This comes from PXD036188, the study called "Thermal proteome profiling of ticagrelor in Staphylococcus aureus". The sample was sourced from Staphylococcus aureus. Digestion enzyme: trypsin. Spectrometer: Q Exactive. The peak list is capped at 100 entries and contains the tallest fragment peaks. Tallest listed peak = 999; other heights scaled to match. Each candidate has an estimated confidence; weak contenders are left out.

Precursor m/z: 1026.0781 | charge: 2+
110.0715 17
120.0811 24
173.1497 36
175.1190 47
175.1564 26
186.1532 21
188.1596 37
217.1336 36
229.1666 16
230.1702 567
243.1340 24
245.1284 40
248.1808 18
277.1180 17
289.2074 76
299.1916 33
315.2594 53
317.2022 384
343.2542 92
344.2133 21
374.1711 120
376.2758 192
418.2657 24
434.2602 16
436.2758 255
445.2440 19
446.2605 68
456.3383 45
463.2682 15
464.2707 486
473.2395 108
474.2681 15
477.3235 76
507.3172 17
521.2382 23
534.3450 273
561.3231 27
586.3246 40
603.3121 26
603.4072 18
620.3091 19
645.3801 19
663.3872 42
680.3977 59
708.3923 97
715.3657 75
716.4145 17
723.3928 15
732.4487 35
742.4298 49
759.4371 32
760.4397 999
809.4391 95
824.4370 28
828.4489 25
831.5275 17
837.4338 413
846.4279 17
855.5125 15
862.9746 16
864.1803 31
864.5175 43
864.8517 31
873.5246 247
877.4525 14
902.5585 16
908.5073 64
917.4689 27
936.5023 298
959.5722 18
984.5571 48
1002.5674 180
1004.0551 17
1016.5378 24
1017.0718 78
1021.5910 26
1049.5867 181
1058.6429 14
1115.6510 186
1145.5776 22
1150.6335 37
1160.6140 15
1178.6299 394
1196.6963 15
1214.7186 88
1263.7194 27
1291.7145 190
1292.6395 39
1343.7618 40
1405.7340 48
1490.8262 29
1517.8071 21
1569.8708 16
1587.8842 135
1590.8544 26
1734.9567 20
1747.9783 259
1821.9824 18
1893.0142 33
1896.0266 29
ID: (tmt)-SFPFEVIELPEGTK(tmt)
Confidence: 0.99
Not ruled out: none
Molecular formula: C91[13C]8H153N17[15N]2O27 | Matched intensity: 82% | Bonds covered: 13 of 13 | Residues whose order the peaks leave open: none
Assigned peaks:
y_5	760.4397
whole tag	230.1702
b_2	464.2707
b_5	837.4338
b_8	1178.6299
b_1	317.2022
b_6	936.5023
y_3	534.3450
a_2	436.2758
y_6	873.5246
y_1	376.2758
b_9	1291.7145
y_8	1115.6510
b_7	1049.5867
y_7	1002.5674
y_12	1587.8842
int. PFE	374.1711
int. PFEV	473.2395
b_4	708.3923
a_5	809.4391
y_9	1214.7186
parent-H2O^2	1017.0718
a_1	289.2074
y_2	477.3235
int. PFEVIE	715.3657
b_2-H2O	446.2605
a_6	908.5073
a_4	680.3977
y_5-H2O	742.4298
y_7-H2O	984.5571
y_4	663.3872
int. PFEVI	586.3246
int. FP	245.1284
y_10	1343.7618
a_8	1150.6335
int. FP-CO	217.1336
y_11	1490.8262
a_9	1263.7194
b_3	561.3231
a_7	1021.5910
immonium F	120.0811
int. IE	243.1340
int. FPFE	521.2382
b_11	1517.8071
y_13	1734.9567
y_4-H2O	645.3801
int. FE	277.1180
y_12-H2O	1569.8708
b_8-H2O	1160.6140
y_6-H2O	855.5125